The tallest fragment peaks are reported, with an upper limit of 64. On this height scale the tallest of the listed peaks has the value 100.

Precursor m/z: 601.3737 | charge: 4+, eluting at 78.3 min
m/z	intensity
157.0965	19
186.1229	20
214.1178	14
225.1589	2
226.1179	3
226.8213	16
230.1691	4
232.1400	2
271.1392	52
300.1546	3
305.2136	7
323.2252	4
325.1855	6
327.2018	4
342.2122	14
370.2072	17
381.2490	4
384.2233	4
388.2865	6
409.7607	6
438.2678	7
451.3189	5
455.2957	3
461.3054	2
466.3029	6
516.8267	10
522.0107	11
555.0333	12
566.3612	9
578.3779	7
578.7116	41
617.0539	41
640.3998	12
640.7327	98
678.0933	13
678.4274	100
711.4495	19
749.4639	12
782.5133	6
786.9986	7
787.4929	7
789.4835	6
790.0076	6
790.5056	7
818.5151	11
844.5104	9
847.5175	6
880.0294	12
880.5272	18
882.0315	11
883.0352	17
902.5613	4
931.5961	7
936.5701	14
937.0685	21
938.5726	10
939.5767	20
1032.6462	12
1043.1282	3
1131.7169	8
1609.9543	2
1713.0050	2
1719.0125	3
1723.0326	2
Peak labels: 232.1400 y2 +GR, 381.2490 y4++ +PK(+304.21), 818.5151 y5 +G, 409.7607 y5++, 931.5961 y6 +L, 466.3029 y6++, 1032.6462 y7 +T, 516.8267 y7++, 1131.7169 y8 +V, 566.3612 y8++, 782.5133 y9++ +K(+304.21), 522.0107 y9+++, 555.0333 y10+++ +V, 578.7116 y11+++ +A, 617.0539 y12+++ +D, 640.7327 y13+++ +A, 678.4274 y14+++ +L, 711.4495 y15+++ +V, 749.4639 y16+++ +N, 157.0965 b2 +GV, 271.1392 b3 +N, 370.2072 b4 +V, 342.2122 a4, 186.1229 internal-VN-CO, 214.1178 internal-VN, 300.1546 internal-LAD, 327.2018 internal-NVL, 305.2136 cleaved tag
Leading candidate: GVNVLADAVK(+304.21)VTLGPK(+304.21)GR
Confidence: 99%
Molecular formula: C95[13C]14H190N26[15N]4O29 | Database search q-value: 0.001 | Observed mass: 2401.466 Da | Residues whose order the peaks leave open: G1-V2, P15-K16, G17-R18

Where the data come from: The protease here was trypsin. Instrument | Orbitrap Fusion Lumos.